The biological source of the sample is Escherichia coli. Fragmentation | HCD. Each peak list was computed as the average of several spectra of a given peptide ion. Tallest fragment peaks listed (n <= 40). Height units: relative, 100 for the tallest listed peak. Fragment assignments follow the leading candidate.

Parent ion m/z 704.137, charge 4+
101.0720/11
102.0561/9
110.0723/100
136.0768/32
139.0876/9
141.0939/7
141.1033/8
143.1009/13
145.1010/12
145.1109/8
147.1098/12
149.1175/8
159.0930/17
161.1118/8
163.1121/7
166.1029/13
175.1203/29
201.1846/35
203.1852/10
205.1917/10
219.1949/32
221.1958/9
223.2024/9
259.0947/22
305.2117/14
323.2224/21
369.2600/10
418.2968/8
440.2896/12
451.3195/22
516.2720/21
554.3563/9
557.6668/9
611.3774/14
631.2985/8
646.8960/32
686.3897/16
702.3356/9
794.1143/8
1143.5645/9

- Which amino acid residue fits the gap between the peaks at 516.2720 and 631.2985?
  For a gap of 115.0265, the match is asparagine (N) with deamidation, with residue mass 115.0269.

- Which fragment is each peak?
  175.1203 [y1 +R]; 516.2720 [y4 +GFH]; 631.2985 [y5 +N(+0.98)]; 702.3356 [y6 +A]; 1143.5645 [y10]; 369.2600 [b1++ +(+304.21)-K(+304.21)]; 554.3563 [b5++]; 611.3774 [b6++ +N]; 646.8960 [b7++ +A]; 557.6668 [b10+++ +IHQ]; 101.0720 [imm Q]; 102.0561 [imm E]; 110.0723 [imm H]; 305.2117 [cleaved tag]

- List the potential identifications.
  1. (+304.21)-K(+304.21)AAIDNAIHQAQELAN(+0.98)GFHR (99%)

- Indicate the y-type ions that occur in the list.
  y1, y4, y5, y6 and y10.